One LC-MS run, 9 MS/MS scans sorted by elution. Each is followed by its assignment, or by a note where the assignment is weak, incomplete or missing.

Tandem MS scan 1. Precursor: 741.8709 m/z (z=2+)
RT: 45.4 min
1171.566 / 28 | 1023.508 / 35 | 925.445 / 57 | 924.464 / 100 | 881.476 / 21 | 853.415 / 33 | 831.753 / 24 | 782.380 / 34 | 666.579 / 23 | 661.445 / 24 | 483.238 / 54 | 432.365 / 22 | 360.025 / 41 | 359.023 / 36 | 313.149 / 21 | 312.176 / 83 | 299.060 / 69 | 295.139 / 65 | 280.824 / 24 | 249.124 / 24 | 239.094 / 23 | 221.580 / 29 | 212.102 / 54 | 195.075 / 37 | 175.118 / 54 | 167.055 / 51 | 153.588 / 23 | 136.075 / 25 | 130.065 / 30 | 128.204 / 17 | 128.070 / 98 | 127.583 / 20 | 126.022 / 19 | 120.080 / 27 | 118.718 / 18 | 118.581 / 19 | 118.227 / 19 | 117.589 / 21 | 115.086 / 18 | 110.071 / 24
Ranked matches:
  NPTFVAAALN[Deamidated]GNHR [90%]
PTMs: deamidation on N10; Calculated monoisotopic mass: 1481.7375 Da; Matched intensity: 44%; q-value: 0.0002
Peaks accounted for: Imm-H = 110.071, Imm-F = 120.080, y1 = 175.118, b2-NH3 = 195.075, b2 = 212.102, internal TF = 249.124, b3-H2O = 295.139, y2 = 312.176, b3 = 313.149, y4 = 483.238, y7 = 782.380, y8 = 853.415, y9 = 924.464, b12 = 1171.566

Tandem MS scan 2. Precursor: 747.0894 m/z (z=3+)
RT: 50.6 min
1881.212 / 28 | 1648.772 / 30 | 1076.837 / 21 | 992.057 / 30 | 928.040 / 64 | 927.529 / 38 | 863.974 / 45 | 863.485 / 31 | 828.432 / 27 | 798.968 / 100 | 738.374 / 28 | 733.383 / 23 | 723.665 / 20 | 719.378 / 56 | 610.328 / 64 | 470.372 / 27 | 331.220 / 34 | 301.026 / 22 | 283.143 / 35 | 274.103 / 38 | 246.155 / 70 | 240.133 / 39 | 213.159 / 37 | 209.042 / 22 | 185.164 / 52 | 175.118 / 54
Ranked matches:
  AALEKEPLKRPFDAVVVEAR at M+1 [90%]
PTMs: none; Calculated monoisotopic mass: 2237.2532 Da; Matched intensity: 31%; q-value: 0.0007
Peaks accounted for: y1 = 175.118, y2 = 246.155, y14 2+ = 798.968, y15 2+ = 863.485, y16 2+ = 927.529, y17 2+ = 992.057

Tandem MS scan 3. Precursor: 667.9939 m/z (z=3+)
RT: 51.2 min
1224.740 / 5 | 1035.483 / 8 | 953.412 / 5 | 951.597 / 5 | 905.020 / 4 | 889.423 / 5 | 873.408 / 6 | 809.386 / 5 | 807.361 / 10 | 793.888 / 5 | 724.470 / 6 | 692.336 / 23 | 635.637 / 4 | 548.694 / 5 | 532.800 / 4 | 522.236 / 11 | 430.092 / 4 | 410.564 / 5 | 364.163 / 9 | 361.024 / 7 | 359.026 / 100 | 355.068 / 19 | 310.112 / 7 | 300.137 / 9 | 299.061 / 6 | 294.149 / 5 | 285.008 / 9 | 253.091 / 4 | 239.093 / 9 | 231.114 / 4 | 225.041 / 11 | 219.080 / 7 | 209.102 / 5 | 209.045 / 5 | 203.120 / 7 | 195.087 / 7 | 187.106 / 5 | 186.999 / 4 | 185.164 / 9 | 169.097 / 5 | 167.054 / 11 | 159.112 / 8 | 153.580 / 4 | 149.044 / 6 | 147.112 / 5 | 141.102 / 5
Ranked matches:
  VSMVGHDLKLDN[Deamidated]GIGTC[Carbamidomethyl]GK [70%]
Peaks accounted for: y1 = 147.112, a2 = 159.112, b2-H2O = 169.097, b2 = 187.106, b3-H2O = 300.137, internal GHD = 310.112, y3 = 364.163, y5 = 522.236, y7 = 692.336, y8 = 807.361

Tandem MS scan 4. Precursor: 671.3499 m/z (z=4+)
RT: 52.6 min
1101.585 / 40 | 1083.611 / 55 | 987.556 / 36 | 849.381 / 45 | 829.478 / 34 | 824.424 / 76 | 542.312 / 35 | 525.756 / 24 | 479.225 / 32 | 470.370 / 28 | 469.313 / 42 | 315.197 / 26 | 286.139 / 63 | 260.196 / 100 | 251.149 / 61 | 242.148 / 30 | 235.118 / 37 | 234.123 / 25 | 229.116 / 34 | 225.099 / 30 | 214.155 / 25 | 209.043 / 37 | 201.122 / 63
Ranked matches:
  GLDLQVVYHSHPHDPARPSVTDIK at M+1 [60%]
Peaks accounted for: y2 = 260.196, b3 = 286.139, y10 2+ = 542.312, y10 = 1083.611

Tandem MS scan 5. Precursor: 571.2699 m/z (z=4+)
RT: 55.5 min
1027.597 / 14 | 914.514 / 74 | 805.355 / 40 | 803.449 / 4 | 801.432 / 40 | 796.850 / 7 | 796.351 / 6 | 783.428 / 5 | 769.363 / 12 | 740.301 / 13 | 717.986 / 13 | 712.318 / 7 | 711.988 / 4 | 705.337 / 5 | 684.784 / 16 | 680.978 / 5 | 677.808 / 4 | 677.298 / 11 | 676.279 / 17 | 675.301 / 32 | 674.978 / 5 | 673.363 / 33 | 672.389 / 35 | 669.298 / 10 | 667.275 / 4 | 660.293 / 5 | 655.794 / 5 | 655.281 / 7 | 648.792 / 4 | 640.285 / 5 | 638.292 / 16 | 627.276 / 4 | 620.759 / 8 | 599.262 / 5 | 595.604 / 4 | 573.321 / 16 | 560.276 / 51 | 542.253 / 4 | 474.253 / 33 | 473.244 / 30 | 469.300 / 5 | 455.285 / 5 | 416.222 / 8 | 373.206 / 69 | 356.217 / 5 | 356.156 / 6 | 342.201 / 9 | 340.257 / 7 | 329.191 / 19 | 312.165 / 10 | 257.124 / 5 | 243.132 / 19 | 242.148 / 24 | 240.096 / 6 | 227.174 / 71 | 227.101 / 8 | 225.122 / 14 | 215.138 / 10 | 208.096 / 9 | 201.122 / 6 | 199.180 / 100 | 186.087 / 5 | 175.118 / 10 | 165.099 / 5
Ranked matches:
  LQQGASGSSLGVGTGVGDISGSPGR plus a calcium ion in place of two protons (+37.947 Da), site not determined [40%]
Peaks accounted for: y3 2+ = 165.099, y1 = 175.118, b2-NH3 = 225.122, b2 = 242.148, internal QGA = 257.124, y3-NH3 = 312.165, y3 = 329.191, y4 = 416.222, y5 = 473.244, y6 = 560.276, y13 2+ = 599.262, y14-NH3 2+ = 640.285, y14 2+ = 648.792, y7 = 673.363, y15 2+ = 677.298, b8-NH3 = 712.318

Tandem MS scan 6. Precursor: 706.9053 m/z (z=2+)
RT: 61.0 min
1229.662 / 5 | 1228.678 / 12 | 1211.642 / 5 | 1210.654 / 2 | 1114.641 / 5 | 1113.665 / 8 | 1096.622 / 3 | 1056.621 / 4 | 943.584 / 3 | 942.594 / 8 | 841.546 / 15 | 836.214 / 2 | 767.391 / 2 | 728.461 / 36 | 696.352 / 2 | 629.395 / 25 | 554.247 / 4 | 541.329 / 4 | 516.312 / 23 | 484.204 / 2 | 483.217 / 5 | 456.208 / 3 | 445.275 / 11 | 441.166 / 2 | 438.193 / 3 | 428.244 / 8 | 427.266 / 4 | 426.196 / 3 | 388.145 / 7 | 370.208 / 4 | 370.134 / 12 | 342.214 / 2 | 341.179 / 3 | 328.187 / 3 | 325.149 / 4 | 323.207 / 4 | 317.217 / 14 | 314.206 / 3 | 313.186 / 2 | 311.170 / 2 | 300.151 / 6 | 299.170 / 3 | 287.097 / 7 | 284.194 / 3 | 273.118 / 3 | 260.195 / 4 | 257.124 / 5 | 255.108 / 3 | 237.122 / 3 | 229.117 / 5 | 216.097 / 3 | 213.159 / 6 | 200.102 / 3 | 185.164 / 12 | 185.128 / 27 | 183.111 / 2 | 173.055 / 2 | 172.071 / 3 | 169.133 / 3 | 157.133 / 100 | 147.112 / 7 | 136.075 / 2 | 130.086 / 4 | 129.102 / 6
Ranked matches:
  AIN[Deamidated]GNTIVLAQGLK [80%]
  AINGN[Deamidated]TIVLAQGLK [10%]
Peaks accounted for, assuming the first: y1-H2O = 129.102, y1-NH3 = 130.086, y1 = 147.112, a2 = 157.133, internal GN = 172.071, internal N[Deamidated]G = 173.055, b2 = 185.128, internal IV-CO = 185.164, internal AQ = 200.102, internal IV = 213.159, internal NT = 216.097, internal IN[Deamidated] = 229.117, internal GNT-H2O = 255.108, internal AQG = 257.124, y2 = 260.195, internal GNT = 273.118, internal VLA = 284.194, internal N[Deamidated]GN = 287.097, internal QGL = 299.170, b3 = 300.151, internal LAQ = 313.186, internal TIV = 314.206, y3 = 317.217, internal LAQG = 370.208, internal N[Deamidated]GNT = 388.145, y4-H2O = 427.266, y4-NH3 = 428.244, y4 = 445.275, y5 = 516.312, y6 = 629.395, y7 = 728.461, b8-NH3 = 767.391, y8 = 841.546, y9 = 942.594, y11-NH3 = 1096.622, y11 = 1113.665, y12 = 1228.678

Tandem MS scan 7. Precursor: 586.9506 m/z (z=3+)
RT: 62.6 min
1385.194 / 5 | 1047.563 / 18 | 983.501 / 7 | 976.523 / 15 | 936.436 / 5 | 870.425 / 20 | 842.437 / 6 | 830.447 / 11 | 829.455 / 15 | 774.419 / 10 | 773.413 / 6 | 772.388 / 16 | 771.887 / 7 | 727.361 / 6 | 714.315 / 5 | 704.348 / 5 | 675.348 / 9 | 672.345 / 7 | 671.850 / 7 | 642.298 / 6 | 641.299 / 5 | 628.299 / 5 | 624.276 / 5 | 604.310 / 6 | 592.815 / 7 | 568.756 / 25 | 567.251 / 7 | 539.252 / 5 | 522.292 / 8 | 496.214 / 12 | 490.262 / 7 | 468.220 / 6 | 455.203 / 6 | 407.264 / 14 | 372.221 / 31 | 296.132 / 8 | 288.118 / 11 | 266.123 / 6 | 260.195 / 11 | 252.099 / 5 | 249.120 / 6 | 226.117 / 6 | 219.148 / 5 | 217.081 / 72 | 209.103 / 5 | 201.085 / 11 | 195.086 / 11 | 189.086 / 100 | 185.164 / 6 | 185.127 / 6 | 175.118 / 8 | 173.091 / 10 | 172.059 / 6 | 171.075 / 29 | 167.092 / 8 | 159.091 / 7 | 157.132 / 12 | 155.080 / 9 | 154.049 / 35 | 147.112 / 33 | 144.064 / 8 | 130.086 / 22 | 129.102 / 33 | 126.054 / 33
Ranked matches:
  SEAETGHAFGHLDFLK [99%]
PTMs: none; Calculated monoisotopic mass: 1757.8373 Da; Matched intensity: 52%; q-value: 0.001
Peaks accounted for: y1-H2O = 129.102, y1-NH3 = 130.086, y1 = 147.112, internal GH-CO = 167.092, internal EA-CO = 173.091, a2 = 189.086, internal GH = 195.086, internal EA = 201.085, internal HA = 209.103, b2 = 217.081, y2 = 260.195, internal GHA = 266.123, b3 = 288.118, internal TGH = 296.132, y3 = 407.264, y4 = 522.292, y10 2+ = 592.815, y12 2+ = 671.850, y12 2+ isotope = 672.345, y13-H2O 2+ = 727.361, y14 2+ = 771.887, y7 = 829.455, y8 = 976.523, y9 = 1047.563

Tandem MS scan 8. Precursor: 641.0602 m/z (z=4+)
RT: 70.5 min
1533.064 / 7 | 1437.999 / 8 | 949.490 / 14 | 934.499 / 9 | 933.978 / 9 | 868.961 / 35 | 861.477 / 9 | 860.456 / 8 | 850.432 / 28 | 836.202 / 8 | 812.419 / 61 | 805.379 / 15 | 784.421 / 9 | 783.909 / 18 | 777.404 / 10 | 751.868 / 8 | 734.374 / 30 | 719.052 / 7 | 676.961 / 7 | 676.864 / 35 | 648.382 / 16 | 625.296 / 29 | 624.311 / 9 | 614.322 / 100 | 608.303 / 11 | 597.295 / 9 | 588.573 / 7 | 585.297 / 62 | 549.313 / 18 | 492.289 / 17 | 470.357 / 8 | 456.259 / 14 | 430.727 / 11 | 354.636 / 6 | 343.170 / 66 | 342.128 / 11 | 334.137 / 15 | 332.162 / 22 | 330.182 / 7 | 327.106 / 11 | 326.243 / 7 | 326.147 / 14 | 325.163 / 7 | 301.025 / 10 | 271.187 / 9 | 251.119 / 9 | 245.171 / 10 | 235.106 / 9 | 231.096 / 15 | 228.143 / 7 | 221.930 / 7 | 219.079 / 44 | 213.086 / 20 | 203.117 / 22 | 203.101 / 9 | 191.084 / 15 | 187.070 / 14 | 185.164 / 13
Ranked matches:
  ADFMETELGVDTMHNRPILNTR at M+1 [90%]
PTMs: none; Calculated monoisotopic mass: 2559.2210 Da; Matched intensity: 22%; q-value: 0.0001
Peaks accounted for: b2 = 187.070, b3 = 334.137, y8 2+ = 492.289, y11 2+ = 676.864, y12 2+ = 734.374, y13 2+ = 783.909, y14 2+ = 812.419, y15 2+ = 868.961

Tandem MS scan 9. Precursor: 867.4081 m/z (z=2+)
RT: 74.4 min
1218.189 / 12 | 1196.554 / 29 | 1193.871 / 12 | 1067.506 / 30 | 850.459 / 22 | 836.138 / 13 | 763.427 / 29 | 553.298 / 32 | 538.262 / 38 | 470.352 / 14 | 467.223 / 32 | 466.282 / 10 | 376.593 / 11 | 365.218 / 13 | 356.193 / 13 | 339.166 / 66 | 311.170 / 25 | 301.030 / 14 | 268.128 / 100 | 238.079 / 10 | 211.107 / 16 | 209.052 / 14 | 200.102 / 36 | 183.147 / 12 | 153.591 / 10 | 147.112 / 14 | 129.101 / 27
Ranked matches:
  IN[Ammonia-loss]GAQAEGC[Carbamidomethyl]SPISTAFK [70%]
Peaks accounted for: y1-H2O = 129.101, y1 = 147.112, internal AQ = 200.102, b2 = 211.107, b3 = 268.128, a4 = 311.170, b4 = 339.166, y3 = 365.218, b5 = 467.223, b6 = 538.262, y5 = 553.298, y7 = 763.427, y8 = 850.459, y10 = 1067.506, y11 = 1196.554

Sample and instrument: The material is from Nitrospira moscoviensis. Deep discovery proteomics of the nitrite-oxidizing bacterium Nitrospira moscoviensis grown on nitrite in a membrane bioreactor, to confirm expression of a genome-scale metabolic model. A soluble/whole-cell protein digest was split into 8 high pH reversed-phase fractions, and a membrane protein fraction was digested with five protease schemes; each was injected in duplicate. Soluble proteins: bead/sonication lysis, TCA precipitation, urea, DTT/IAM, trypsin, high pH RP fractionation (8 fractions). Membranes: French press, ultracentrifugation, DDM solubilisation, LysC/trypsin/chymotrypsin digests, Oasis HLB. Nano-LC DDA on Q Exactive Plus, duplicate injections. Conditions of this sample: run type: fraction series; strain: M-1; genome: NZ_CP011801.1; material: cells; medium: NOB mineral salts medium with nitrite; setting: membrane bioreactor, steady state; extract: soluble protein fraction, high pH reversed-phase fractionated; fraction: high pH fraction 5. Cleavage enzyme: trypsin.